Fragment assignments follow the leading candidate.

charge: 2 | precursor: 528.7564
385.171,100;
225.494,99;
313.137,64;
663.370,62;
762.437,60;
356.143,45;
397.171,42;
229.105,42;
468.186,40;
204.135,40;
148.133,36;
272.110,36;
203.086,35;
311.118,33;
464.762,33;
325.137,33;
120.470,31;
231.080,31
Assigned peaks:
m/z 204.14: y(2)
m/z 663.37: y(7)
m/z 762.44: y(8)
m/z 231.08: b(2)-CH4SO
Peptide: M(+15.99)M(+15.99)VTVTASGK, probability 90%
PTMs: oxidation on M1 and oxidation on M2 | Theoretical neutral mass: 1055.4991 Da | Error: -0.8 ppm | Backbone bonds with an ion: 3 of 9 | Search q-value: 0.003 | Protein match: ER membrane protein complex subunit 1 (Emc1, Q8C7X2) | Protein positions: 539-548 | Species: Mus musculus | Order taken from the database: T4-S8, G9-K10

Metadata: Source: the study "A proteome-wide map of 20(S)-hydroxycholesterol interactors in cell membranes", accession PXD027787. In terms of species, the sample is from Mus musculus. Experimental condition: strain: NIH3T3; material: cell lysate; extract: biotinylated 20(S)-hydroxycholesterol probe pulldown. Digestion enzyme: trypsin. How were the ions fragmented? By HCD.